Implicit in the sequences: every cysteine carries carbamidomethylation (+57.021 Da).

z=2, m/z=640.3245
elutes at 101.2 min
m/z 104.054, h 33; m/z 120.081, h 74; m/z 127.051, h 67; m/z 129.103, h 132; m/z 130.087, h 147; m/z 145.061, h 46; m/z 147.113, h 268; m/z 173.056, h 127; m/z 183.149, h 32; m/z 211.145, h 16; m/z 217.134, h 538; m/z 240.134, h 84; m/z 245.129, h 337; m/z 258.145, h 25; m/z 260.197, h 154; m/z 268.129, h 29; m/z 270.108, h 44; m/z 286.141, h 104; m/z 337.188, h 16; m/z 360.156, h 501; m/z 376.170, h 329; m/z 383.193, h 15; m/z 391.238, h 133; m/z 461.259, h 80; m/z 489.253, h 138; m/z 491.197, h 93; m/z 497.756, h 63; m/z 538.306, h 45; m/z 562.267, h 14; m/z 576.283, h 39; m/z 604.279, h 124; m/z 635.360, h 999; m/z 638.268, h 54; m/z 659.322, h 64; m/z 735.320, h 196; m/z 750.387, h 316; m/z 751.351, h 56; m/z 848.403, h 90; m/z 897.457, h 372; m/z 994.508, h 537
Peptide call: GDLPFDPFMIK (0.99)
Formula: C61H90N12O16S
Monoisotopic mass: 1278.6318 Da
Precursor mass error: +2.0 ppm
Share of listed intensity explained: 91%
Bonds covered: 9 of 10
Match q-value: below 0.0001
Precursor neutral mass: 1278.634 Da
Order not fixed by the main ion series: G1-D2
What each peak is:
| m/z | ion |
|---|---|
| 147.113 | y1 |
| 260.197 | y2 |
| 391.238 | y3 |
| 538.306 | y4 |
| 635.360 | y5 |
| 750.387 | y6 |
| 897.457 | y7 |
| 994.508 | y8 |
| 497.756 | y8^2+ |
| 173.056 | b2 |
| 286.141 | b3 |
| 383.193 | b4 |
| 129.103 | y1-H2O |
| 130.087 | y1-NH3 |
| 268.129 | b3-H2O |
| 145.061 | a2 |
| 258.145 | a3 |
| 183.149 | int. LP-CO |
| 211.145 | int. LP |
| 217.134 | int. PF-CO |
| 245.129 | int. PF |
| 360.156 | int. PFD |
| 376.170 | int. PFM |
| 489.253 | int. PFMI |
| 491.197 | int. DPFM |
| 604.279 | int. PFDPF |
| 735.320 | int. PFDPFM |
| 104.054 | Imm-M |
| 120.081 | Imm-F |

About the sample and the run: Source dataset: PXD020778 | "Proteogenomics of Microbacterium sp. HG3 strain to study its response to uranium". The sample originates from Microbacterium sp. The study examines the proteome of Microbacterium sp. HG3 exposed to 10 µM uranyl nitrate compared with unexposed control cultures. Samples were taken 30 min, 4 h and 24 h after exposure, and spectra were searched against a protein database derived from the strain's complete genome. Conditions of this sample: strain: HG3. Protease used: trypsin. Tandem mass spectra were obtained on Q Exactive HF.